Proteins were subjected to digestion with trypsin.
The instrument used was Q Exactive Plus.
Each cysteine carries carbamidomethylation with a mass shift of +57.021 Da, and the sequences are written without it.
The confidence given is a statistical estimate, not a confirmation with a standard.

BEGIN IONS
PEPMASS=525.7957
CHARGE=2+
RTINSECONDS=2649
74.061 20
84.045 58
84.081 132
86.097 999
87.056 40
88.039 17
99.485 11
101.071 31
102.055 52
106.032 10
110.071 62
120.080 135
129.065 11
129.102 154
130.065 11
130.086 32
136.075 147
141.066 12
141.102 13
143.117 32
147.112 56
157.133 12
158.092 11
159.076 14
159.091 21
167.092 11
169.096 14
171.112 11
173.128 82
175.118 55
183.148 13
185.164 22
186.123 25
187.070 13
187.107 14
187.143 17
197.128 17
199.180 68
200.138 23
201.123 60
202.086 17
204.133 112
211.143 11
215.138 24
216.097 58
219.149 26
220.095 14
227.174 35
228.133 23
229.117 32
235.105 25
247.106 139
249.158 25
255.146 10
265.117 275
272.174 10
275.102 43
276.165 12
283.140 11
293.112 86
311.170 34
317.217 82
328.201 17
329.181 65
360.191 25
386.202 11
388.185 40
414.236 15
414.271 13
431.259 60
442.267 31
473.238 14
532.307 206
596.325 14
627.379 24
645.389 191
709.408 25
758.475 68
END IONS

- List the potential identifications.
  EYILTNLGK
Match confidence: 99%
Competing matches: none found

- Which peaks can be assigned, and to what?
  86.097  imm(L/I)
265.117  a2
532.307  y5
645.389  y6
129.102  y1-H2O
136.075  imm(Y)
84.081  imm(K-NH3)
204.133  y2
293.112  b2
317.217  y3
199.180  int IL-CO
758.475  y7
329.181  int LTN
431.259  y4
84.045  imm(E-H2O)
216.097  int TN
147.112  y1
102.055  a1
275.102  b2-H2O
388.185  b3-H2O
87.056  imm(N)
227.174  int IL
311.170  int LTN-H2O
143.117  int LG-CO
130.086  y1-NH3
442.267  int ILTN
186.123  y2-H2O
627.379  y6-H2O
215.138  int LT
200.138  int NL-CO
228.133  int NL
74.061  imm(T)
197.128  int LT-H2O
187.143  int LT-CO
414.236  y4-NH3
187.107  y2-NH3
171.112  int LG
386.202  int TNLG